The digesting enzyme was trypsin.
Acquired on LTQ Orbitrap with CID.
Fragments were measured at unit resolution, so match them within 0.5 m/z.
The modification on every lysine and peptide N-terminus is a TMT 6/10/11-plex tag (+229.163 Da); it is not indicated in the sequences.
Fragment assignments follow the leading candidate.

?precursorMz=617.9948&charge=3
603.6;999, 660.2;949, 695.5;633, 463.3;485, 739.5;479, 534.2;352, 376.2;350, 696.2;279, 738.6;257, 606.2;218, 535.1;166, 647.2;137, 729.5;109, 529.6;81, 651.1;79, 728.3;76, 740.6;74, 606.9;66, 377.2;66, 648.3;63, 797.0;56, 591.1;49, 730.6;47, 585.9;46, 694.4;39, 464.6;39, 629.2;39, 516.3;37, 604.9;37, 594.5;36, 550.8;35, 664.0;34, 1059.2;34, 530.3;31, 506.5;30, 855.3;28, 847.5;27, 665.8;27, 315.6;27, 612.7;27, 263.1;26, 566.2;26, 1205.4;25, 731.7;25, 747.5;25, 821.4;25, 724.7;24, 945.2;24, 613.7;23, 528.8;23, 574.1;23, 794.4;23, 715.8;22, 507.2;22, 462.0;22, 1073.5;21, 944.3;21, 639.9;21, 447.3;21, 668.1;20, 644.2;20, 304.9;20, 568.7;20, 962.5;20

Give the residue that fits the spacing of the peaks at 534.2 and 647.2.
The observed gap, 113.0, agrees with the residue mass of leucine or isoleucine (L/I), 113.1.

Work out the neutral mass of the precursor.
Taking the proton mass 1.00728 off the m/z and then multiplying by 3 gives 1850.963 Da.

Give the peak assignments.
  376.2 y1
  463.3 y2
  534.2 y3
  647.2 y4
  794.4 y5
  944.3 b6
  529.6 b7++
  1205.4 b8
  603.6 b8++
  660.2 b9++
  695.5 b10++
  738.6 b11++
  516.3 y3-H2O
  729.5 b11-H2O++
  507.2 a3
  377.2 y1 iso1
  648.3 y4 iso1

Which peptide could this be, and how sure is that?
SAFDM[Oxidation]FNFLASK
Posterior probability: 0.99
Runners-up: none close

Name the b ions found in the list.
b6, b7, b8, b9, b10 and b11.

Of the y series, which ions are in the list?
y1, y2, y3, y4 and y5.

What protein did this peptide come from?
Histone-lysine N-methyltransferase 2A (KMT2A, Q03164), residues 3773 to 3784.